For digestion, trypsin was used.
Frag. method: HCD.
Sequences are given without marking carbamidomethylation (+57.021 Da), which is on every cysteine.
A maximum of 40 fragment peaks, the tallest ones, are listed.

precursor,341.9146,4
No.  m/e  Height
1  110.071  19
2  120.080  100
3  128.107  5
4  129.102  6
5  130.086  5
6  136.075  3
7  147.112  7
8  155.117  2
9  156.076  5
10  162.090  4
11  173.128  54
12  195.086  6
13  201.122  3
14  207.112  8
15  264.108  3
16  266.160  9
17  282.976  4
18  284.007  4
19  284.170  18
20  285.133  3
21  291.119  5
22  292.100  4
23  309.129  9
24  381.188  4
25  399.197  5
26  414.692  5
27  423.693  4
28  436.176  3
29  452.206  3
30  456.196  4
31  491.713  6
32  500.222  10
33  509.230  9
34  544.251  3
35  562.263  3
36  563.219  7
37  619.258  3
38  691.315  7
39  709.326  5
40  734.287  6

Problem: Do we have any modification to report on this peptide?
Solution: Yes, the following: deamidation on N9.

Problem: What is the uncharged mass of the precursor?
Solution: By the relation M = (m/z − 1.00728) × 4, M is 1363.629 Da.

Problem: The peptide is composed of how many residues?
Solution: Residues: 11.

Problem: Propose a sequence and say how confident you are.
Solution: FSINGHFYN[+0.9840]HK
Match probability: 99%

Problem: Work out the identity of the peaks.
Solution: 110.071 -> Imm-H | 120.080 -> Imm-F | 129.102 -> y1-H2O | 130.086 -> y1-NH3 | 136.075 -> Imm-Y | 147.112 -> y1 | 173.128 -> int SI-CO | 195.086 -> int GH | 201.122 -> int SI | 207.112 -> a2 | 266.160 -> y2-H2O | 284.170 -> y2 | 285.133 -> int HF | 309.129 -> int NGH | 381.188 -> y3-H2O | 399.197 -> y3 | 423.693 -> y6^2+ | 452.206 -> y7^2+ | 456.196 -> int NGHF | 509.230 -> y8^2+ | 544.251 -> y4-H2O | 562.263 -> y4 | 563.219 -> int HFYN[+0.9840] | 709.326 -> y5

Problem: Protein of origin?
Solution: Ras association domain-containing protein 2 (RASSF2, P50749), residues 169 to 179 (other genes whose proteins hold it: 1).